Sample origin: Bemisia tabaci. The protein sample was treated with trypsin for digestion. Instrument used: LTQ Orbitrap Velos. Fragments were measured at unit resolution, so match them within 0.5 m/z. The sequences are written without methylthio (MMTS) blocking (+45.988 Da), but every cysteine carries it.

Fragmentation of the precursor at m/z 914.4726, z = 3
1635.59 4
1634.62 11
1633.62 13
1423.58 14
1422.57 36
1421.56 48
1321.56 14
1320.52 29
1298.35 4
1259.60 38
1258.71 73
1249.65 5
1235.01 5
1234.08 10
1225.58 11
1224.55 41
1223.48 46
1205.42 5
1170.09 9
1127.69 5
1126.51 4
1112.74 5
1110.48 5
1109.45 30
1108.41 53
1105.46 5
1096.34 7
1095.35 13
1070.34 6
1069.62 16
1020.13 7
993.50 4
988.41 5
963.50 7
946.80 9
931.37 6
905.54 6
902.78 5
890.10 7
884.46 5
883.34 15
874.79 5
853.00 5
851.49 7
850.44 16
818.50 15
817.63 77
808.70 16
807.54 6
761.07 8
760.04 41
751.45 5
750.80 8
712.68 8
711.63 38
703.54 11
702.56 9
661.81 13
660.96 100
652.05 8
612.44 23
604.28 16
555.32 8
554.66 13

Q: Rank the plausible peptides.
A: PKPVKQEGEDPDPTPYLFVSLEQK (99%)

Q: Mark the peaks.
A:
- y5, 604.28
- y6, 703.54
- y7, 850.44
- y8, 963.50
- y9, 1126.51
- y10, 1223.48
- y10²⁺, 612.44
- y12, 1421.56
- y12²⁺, 711.63
- y14, 1633.62
- y14²⁺, 817.63
- y15²⁺, 874.79
- y22²⁺, 1258.71
- b9, 993.50
- b10, 1108.41
- b10²⁺, 554.66
- b12, 1320.52
- b12²⁺, 660.96
- b14²⁺, 760.04
- b16²⁺, 890.10
- b17²⁺, 946.80
- b18²⁺, 1020.13
- b19²⁺, 1069.62
- b21²⁺, 1170.09
- b22²⁺, 1234.08
- b23²⁺, 1298.35
- y22-H2O²⁺, 1249.65
- b14-H2O²⁺, 750.80
- y7 iso1, 851.49
- b10 iso1, 1109.45
- y10 iso1, 1224.55
- b12 iso1, 1321.56
- y12 iso1, 1422.57
- y14 iso1, 1634.62

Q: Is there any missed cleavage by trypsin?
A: Yes, 1; the enzyme did not cut after K5.